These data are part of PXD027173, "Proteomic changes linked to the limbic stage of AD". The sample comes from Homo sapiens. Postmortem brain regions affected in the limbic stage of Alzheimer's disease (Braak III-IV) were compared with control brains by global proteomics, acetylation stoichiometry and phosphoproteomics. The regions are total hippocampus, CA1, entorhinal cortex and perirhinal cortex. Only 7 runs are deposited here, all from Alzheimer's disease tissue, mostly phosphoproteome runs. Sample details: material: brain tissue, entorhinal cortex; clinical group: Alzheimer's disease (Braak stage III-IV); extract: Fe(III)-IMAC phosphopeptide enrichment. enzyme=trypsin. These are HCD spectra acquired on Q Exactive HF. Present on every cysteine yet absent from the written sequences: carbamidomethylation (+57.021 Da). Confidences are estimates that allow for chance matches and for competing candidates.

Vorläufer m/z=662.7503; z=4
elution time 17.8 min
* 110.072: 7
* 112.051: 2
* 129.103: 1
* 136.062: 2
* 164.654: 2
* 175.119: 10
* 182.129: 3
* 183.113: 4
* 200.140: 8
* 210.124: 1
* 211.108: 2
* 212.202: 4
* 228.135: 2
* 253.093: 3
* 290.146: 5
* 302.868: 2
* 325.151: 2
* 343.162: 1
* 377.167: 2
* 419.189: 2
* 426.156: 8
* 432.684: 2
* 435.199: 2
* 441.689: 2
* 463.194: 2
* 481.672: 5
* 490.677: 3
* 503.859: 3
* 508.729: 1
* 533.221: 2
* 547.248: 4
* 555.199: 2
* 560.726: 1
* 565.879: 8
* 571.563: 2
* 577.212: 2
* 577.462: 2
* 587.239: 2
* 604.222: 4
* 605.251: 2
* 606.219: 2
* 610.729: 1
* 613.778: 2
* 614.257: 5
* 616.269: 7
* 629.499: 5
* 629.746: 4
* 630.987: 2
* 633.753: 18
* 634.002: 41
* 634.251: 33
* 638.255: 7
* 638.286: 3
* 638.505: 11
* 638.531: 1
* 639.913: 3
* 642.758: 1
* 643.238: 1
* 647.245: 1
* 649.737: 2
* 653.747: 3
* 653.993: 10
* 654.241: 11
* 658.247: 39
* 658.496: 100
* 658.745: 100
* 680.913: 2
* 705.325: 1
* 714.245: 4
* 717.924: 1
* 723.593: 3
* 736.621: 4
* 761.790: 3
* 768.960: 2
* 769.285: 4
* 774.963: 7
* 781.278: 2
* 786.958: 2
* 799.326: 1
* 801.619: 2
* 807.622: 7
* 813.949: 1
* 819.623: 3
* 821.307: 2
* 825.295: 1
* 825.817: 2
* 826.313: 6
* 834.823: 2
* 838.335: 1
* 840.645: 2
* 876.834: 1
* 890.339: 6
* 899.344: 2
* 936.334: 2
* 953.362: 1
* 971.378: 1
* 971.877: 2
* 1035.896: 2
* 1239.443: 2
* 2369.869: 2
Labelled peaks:
110.07 → imm(H)
175.12 → y_1+
200.14 → a_2+
210.12 → b_2-H2O+
211.11 → b_2-NH3+
228.14 → b_2+
253.09 → int DH
290.15 → y_2+
325.15 → b_3-H2O+
343.16 → b_3+
377.17 → y_6-H3PO4++
419.19 → y_3+
426.16 → y_6++
441.69 → y_7-H3PO4++
463.19 → b_4-NH3+
481.67 → y_7-H2O++
490.68 → y_7++
503.86 → y_11+++
547.25 → y_4+
555.20 → y_8++
565.88 → y_13+++
577.21 → y_18++++
577.46 → y_18++++ isotope
604.22 → y_14+++
616.27 → y_5-H3PO4+
638.26 → parent-H3PO4++++
638.51 → parent-H3PO4++++ isotope
658.25 → parent-H2O++++
658.50 → parent-NH3++++
658.75 → parent-NH3++++ isotope
714.25 → y_5+
723.59 → y_17+++
761.79 → b_13-NH3++
769.29 → y_18+++
786.96 → b_19+++
799.33 → y_13-H3PO4++
807.62 → y_19+++
821.31 → b_7-NH3+
825.30 → b_20+++
825.82 → b_14-H2O++
826.31 → b_14-NH3++
834.82 → b_14++
838.34 → b_7+
840.65 → y_20+++
890.34 → b_15-H2O++
899.34 → b_15++
936.33 → b_8-NH3+
953.36 → b_8+
971.38 → y_16-H3PO4++
971.88 → y_16-H3PO4++ isotope
1035.90 → y_17-H3PO4++
Matches:
1. QVDHENDDADREDEEHS[Phospho]QEDR 0.99
Mods: phosphorylation on S17
Calculated mass: 2646.9692 Da
Precursor error: +1.1 ppm
Matched intensity: 66%
Cleavages seen: 15 of 20
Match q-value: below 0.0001
Protein: DmX-like protein 2 (DMXL2, Q8TDJ6)
Protein's organism: Homo sapiens
Measured neutral mass: 2646.972 Da
Order not fixed by the main ion series: E5-D7, A9-D10, R11-D13